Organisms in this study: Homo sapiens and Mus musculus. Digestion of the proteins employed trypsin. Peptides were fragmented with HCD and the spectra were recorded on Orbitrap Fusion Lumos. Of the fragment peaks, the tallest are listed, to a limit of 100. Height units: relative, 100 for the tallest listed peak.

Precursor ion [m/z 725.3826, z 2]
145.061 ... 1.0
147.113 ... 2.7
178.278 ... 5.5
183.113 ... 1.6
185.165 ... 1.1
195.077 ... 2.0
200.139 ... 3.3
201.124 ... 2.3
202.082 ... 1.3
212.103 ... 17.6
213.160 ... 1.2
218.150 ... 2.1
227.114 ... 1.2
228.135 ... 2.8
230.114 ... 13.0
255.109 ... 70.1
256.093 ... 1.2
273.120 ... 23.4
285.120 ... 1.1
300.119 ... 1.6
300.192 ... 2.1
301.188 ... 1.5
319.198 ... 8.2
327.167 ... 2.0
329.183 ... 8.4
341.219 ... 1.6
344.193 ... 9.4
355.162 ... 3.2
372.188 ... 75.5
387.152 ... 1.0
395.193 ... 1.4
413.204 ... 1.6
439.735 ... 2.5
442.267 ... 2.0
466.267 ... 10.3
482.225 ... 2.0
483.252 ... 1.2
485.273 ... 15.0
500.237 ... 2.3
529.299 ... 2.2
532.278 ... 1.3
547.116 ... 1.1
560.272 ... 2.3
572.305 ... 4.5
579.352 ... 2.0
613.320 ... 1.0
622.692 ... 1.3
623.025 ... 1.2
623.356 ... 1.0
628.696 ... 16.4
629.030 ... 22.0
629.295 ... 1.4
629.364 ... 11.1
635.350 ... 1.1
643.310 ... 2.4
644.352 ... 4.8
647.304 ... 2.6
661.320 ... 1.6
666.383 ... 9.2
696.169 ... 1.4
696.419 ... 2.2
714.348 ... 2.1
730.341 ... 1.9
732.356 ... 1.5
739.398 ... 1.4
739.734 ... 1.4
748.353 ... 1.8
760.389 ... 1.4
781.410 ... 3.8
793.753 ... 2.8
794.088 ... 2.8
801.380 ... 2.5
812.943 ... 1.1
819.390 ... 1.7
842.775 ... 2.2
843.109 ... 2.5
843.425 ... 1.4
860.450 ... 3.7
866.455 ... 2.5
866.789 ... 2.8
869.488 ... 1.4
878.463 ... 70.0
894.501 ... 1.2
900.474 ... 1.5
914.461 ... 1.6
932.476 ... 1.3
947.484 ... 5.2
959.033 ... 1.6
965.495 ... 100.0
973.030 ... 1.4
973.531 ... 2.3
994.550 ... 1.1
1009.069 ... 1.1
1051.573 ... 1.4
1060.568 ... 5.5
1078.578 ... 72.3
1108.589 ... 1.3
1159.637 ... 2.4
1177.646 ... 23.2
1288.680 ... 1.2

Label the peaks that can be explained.
965.495 = y_9; 372.188 = b_3; 1078.578 = y_10; 255.109 = b_2-H2O; 878.463 = y_8; 273.120 = b_2; 1177.646 = y_11; 485.273 = b_4; 466.267 = y_4; 344.193 = a_3; 666.383 = y_6; 319.198 = y_3; 1060.568 = y_10-H2O; 947.484 = y_9-H2O; 644.352 = y_12-H2O^2; 572.305 = b_5; 781.410 = y_7; 860.450 = y_8-H2O; 200.139 = y_2-H2O; 355.162 = b_3-NH3; 228.135 = internal-QV; 147.113 = y_1; 439.735 = y_8^2; 1159.637 = y_11-H2O; 560.272 = internal-PDSLF; 201.124 = y_2-NH3; 300.192 = internal-VLS; 218.150 = y_2; 579.352 = y_5; 661.320 = internal-PDSLFT; 413.204 = internal-LSPD; 300.119 = internal-SPD; 341.219 = internal-QVL; 301.188 = y_3-H2O; 256.093 = b_2-NH3; 483.252 = y_9^2; 213.160 = internal-VL; 1288.680 = y_12-NH3; 185.165 = internal-VL-CO; 145.061 = b_1; 387.152 = internal-SPDS

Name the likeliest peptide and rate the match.
  (carb)-TQVLSPDSLFTAK	0.90